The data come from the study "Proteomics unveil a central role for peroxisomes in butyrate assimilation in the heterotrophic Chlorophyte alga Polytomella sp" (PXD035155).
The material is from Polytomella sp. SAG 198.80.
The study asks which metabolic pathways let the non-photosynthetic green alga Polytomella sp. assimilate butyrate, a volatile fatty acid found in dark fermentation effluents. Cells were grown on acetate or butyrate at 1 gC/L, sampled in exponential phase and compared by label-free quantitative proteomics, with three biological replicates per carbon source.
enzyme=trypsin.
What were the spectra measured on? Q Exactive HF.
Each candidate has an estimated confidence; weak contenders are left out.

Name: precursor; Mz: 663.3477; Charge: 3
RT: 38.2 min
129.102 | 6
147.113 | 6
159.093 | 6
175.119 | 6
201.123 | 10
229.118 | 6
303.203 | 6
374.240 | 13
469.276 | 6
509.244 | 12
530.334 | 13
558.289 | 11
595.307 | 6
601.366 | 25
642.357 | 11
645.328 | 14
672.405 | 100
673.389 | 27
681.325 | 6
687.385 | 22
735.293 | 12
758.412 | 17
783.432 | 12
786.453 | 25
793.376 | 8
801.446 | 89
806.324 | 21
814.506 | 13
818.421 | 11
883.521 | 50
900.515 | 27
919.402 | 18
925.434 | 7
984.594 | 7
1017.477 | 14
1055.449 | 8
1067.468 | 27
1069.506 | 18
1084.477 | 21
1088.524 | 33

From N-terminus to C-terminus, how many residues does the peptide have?
It has 20 residues.

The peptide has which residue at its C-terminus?
Arginine, i.e. R.

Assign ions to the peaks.
175.12 y1; 530.33 y4; 601.37 y5; 672.41 y6; 801.45 y7; 900.52 y8; 558.29 b6; 645.33 b7; 758.41 b8; 1017.48 b11; 509.24 b11^2; 1088.52 b12; 783.43 y7-H2O; 201.12 int SI; 229.12 int VE

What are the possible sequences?
* SGADKVSIGSDAVEAAIELR [99%]
Probably co-isolated: KSVQMIMTSTPIGAVEGLK [z=3] - 147.11 y1; 673.39 y7; 687.39 b6; 818.42 b7; 883.52 y9